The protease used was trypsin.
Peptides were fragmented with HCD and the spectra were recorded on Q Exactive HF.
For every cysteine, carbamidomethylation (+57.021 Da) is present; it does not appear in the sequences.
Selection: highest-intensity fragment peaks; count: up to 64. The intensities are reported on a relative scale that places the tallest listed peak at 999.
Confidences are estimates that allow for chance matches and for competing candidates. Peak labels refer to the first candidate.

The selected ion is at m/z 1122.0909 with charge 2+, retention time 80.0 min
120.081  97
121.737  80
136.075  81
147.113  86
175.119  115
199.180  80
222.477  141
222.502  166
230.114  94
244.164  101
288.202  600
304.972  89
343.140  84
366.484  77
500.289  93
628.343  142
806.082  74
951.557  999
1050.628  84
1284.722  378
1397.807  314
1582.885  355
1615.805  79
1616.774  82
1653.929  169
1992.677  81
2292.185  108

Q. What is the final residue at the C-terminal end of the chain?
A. Arginine (R)

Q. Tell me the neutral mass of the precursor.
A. It comes to 2242.167 Da, via (m/z − 1.00728) × 2.

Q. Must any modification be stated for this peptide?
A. The answer is no.

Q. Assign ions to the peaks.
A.
y1 +R: 175.119
y2 +L: 288.202
y4 +PD: 500.289
y5 +Q: 628.343
y8 +PLI: 951.557
y9 +V: 1050.628
y11 +YA: 1284.722
y12 +L: 1397.807
y14 +GQ: 1582.885
y15 +A: 1653.929
b2 +TQ: 230.114
Y immonium: 136.075

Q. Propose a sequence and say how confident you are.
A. TQCSLAGQLYAVPLIQPDLR
Chance of being right: 99%